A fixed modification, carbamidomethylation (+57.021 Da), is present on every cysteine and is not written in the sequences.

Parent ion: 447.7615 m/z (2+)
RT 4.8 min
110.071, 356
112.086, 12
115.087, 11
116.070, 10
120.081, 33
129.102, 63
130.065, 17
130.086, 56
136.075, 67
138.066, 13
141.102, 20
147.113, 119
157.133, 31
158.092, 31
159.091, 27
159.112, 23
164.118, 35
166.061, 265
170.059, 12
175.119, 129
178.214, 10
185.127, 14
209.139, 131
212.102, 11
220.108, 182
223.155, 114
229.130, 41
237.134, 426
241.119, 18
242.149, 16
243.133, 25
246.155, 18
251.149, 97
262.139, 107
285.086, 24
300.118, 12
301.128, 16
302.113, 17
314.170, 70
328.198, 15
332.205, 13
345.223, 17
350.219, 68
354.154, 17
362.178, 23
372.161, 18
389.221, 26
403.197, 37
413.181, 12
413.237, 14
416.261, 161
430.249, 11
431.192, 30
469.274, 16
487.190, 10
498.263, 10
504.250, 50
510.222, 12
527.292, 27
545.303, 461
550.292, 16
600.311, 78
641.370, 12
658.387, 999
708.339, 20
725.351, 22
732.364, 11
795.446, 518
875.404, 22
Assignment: VHLEAVAR (very high)
Mods: none | Elemental formula: C39H67N13O11 | Calculated monoisotopic mass: 893.5083 Da | Mass error: +0.2 ppm | Intensity explained: 70% | Backbone bonds with an ion: 7 of 7 | Residues whose order the peaks leave open: none
Explained peaks:
110.071: H immonium
112.086: R-NH3 immonium
158.092: y1-NH3+
175.119: y1+
209.139: a2+
223.155: internal HL-CO
229.130: y2-NH3+
237.134: b2+
242.149: internal AVA
243.133: internal LE
246.155: y2+
251.149: internal HL
314.170: internal LEA
328.198: y3-NH3+
332.205: b3-H2O+
345.223: y3+
350.219: b3+
389.221: y7-H2O++
413.237: internal LEAV
416.261: y4+
527.292: y5-H2O+
545.303: y5+
550.292: b5+
658.387: y6+
795.446: y7+

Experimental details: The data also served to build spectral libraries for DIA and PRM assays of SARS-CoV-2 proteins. Protease used: trypsin. Spectra were acquired on Orbitrap Fusion Lumos.